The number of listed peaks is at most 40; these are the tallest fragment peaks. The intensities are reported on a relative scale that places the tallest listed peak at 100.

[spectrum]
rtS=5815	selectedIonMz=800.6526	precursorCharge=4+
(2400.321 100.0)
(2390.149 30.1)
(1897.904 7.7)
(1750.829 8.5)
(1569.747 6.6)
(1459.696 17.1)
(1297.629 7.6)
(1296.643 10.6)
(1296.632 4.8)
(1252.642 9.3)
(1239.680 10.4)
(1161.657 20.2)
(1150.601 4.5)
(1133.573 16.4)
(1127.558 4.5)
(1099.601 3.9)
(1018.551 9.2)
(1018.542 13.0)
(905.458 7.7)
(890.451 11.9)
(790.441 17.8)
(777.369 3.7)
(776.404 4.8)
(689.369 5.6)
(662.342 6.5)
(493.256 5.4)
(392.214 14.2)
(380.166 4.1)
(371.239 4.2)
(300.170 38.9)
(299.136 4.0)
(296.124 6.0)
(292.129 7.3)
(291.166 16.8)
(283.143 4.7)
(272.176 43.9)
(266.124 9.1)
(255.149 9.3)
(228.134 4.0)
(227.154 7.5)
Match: IWLSNPVHQNLFYQYYDIDREITSGK
Certainty: fairly high, 90%
Alternative assignments: n/a
Calculated monoisotopic mass: 3198.5774 Da
Error: +1.2 ppm
Matched intensity: 52%
Backbone bonds with an ion: 11 of 25
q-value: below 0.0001
Observed mass: 3198.581 Da
Assignments: 272.176 (a2+), 300.170 (b2+), 2390.149 (y19+), 790.441 (y7+), 1459.696 (y12+), 291.166 (y3+), 1133.573 (y10+), 392.214 (y4+), 1296.643 (y11+), 1018.551 (y9+), 266.124 (internal HQ), 1750.829 (y14+), 1897.904 (y15+), 292.129 (internal YQ), 1569.747 (y13-H2O+), 689.369 (internal PVHQNL), 380.166 (internal HQN), 228.134 (internal NL), 299.136 (internal SNP)

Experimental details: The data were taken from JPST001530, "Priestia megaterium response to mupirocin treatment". The sample comes from Priestia megaterium NBRC 15308 = ATCC 14581. Conditions of this sample: strain: NBRC 15308 (ATCC 14581). Enzyme: trypsin. The peptides were measured on Q Exactive.